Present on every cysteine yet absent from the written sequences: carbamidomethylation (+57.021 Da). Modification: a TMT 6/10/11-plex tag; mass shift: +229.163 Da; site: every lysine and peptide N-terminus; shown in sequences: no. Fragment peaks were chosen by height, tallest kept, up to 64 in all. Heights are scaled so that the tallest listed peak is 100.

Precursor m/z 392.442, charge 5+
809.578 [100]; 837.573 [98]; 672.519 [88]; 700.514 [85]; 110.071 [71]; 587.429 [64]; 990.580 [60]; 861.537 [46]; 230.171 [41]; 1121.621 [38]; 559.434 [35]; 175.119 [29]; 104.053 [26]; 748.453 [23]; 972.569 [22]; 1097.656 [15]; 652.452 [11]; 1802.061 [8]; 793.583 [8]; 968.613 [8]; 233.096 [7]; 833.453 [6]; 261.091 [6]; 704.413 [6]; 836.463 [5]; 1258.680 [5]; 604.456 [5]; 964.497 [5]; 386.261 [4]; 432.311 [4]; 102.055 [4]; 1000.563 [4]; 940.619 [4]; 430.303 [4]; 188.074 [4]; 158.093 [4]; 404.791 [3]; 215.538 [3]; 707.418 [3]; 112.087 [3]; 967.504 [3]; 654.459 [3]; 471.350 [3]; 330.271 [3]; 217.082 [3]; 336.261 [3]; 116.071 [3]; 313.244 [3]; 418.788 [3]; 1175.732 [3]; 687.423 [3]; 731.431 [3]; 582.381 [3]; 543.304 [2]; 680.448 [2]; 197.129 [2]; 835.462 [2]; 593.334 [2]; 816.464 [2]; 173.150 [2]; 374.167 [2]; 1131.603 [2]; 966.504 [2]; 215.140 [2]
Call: KLHMELKSER (0.99)
Mods: only the fixed ones
Molecular formula: C78[13C]12H155N20[15N]3O22S
Matched intensity: 87%
Backbone bonds with an ion: 7 of 9
Species: Homo sapiens
Peak annotations: y1 +R at 175.119; y4 +KSE at 748.453; y5 +L at 861.537; y6 +E at 990.580; y7 +M at 1121.621; y8 +H at 1258.680; b1 +K at 587.429; b2 +L at 700.514; b3 +H at 837.573; b4 +M at 968.613; b5 +E at 1097.656; y1-NH3 at 158.093; y3-NH3 at 374.167; y4-NH3 at 731.431; y6-H2O at 972.569; a1 at 559.434; a2 at 672.519; a3 at 809.578; a4 at 940.619; internal-SE at 217.082; internal-ME-CO at 233.096; internal-ME at 261.091; internal-LK at 471.350; internal-ELKS at 687.423; imm E at 102.055; imm M at 104.053; imm H at 110.071; imm R-NH3 at 112.087; whole tag at 230.171

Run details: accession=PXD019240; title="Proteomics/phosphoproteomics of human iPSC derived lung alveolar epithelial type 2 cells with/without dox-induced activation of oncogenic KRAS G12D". The specimen is from Homo sapiens. Sample details: strain: iPSC line with NKX2-1 GFP and SFTPC tdTomato reporters; material: iPSC-derived alveolar epithelial type 2 cells; genotype: doxycycline-inducible KRAS G12D in AAVS1; extract: whole proteome; tmt mix: doxycycline vs vehicle. The digesting enzyme was trypsin. The mass spectrometer used for acquisition was Q Exactive HF-X. Peaks come from MaxQuant's processed lists, in which most multiply charged fragments are given as 1+.